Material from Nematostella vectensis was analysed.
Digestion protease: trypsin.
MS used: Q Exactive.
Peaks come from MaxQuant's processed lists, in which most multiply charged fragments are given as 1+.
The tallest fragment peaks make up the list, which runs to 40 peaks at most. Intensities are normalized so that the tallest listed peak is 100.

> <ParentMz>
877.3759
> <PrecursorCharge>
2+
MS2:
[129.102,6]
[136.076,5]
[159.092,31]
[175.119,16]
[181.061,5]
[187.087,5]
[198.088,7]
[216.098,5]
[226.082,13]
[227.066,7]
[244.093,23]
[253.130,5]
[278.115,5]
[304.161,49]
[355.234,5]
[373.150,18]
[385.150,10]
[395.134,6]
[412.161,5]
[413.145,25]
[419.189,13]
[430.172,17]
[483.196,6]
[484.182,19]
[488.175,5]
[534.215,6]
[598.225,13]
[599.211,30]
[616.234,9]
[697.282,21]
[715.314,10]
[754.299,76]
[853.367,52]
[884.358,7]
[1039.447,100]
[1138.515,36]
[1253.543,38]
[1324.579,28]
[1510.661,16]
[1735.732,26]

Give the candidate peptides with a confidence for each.
QDWADVWVGYDDER
How sure: 99%

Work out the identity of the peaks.
imm Y 136.076, imm W 159.092, y1+ 175.119, a2+ 216.098, b2-H2O+ 226.082, b2-NH3+ 227.066, b2+ 244.093, y2+ 304.161, DWA internal 373.150, b3-H2O+ 412.161, b3-NH3+ 413.145, y3+ 419.189, b3+ 430.172, b4-H2O+ 483.196, b4-NH3+ 484.182, DWAD internal 488.175, y4+ 534.215, b5-H2O+ 598.225, b5-NH3+ 599.211, b5+ 616.234, y5+ 697.282, y6+ 754.299, y7+ 853.367, b7-NH3+ 884.358, y8+ 1039.447, y9+ 1138.515, y10+ 1253.543, y11+ 1324.579, y12+ 1510.661